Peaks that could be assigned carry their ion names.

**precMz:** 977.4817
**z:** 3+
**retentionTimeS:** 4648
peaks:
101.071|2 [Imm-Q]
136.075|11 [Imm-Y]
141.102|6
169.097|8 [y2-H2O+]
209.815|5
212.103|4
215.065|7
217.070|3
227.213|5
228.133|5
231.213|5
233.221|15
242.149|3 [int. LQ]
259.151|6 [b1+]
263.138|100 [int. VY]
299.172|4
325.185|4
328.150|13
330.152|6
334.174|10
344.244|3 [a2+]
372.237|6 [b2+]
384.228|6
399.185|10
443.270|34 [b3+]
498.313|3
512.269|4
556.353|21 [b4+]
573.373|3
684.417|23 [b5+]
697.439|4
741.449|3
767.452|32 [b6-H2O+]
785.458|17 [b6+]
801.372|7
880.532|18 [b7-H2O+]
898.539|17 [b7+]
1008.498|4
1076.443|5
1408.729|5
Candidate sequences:
* [+144.1021]-NLALQTLPAMC[+45.9877]NVYIPPYC[+45.9877]STTIAP [85%]
* other [15%]
Chemical formula: C127[13C]3H208N29[15N]O36S5; Calculated mass: 2929.4042 Da; Error: +6.5 ppm; Explained intensity: 68%; Bonds covered: 7 of 24; Residues the ladder does not order: P8-P25

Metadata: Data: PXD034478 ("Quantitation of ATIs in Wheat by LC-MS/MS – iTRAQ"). The study's record names Triticum aestivum and Triticum turgidum subsp. durum. Digestion enzyme: trypsin. Spectrometer: Q Exactive HF.